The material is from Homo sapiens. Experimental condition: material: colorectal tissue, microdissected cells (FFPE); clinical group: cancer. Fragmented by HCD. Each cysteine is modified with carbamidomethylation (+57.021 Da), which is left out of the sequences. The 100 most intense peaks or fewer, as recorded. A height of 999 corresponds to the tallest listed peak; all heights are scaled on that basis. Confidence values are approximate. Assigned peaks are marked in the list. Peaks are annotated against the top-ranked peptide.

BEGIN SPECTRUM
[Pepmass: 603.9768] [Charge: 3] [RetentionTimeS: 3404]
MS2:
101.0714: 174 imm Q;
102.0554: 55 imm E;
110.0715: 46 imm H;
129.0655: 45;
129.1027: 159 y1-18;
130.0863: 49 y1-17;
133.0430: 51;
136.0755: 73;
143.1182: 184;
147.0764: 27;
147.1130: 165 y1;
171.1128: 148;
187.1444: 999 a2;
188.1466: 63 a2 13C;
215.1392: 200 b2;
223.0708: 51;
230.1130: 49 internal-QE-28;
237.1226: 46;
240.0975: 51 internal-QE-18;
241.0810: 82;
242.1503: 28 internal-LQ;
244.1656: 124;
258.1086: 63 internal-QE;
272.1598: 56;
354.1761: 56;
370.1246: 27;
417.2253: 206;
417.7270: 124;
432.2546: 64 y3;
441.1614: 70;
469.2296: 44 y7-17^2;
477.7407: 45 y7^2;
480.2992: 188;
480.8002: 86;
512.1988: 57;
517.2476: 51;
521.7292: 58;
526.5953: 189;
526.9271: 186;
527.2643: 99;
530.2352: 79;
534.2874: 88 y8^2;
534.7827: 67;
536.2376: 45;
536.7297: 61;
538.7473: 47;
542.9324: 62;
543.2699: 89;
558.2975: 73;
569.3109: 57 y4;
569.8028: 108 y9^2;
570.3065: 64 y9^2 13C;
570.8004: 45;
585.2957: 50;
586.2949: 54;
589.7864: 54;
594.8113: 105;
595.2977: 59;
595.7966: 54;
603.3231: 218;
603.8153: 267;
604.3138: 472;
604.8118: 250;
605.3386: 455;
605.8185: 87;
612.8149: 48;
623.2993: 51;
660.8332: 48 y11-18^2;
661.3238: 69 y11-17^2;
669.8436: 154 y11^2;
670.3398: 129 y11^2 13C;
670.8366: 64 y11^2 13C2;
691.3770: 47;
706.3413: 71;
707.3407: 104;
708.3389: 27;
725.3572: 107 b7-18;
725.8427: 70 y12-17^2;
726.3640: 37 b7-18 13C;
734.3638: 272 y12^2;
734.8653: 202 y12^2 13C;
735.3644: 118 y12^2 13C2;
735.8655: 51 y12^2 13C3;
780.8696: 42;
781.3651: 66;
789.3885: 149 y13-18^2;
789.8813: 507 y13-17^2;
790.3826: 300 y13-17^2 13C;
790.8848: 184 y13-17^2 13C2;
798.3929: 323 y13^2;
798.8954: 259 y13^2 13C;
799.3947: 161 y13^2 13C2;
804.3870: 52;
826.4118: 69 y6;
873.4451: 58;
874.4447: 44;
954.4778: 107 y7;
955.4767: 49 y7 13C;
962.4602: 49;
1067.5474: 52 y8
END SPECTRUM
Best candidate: TLQEEAAIQQEHREK (prob. 0.99)
Modified residues: none; Formula: C75H124N24O28; Precursor mass error: +3.8 ppm; Source protein: Mitochondrial proton/calcium exchanger protein (LETM1, O95202); Residues: 469-483; Order not fixed by the main ion series: T1-L2, E5-A6, Q10-E11, R13-E14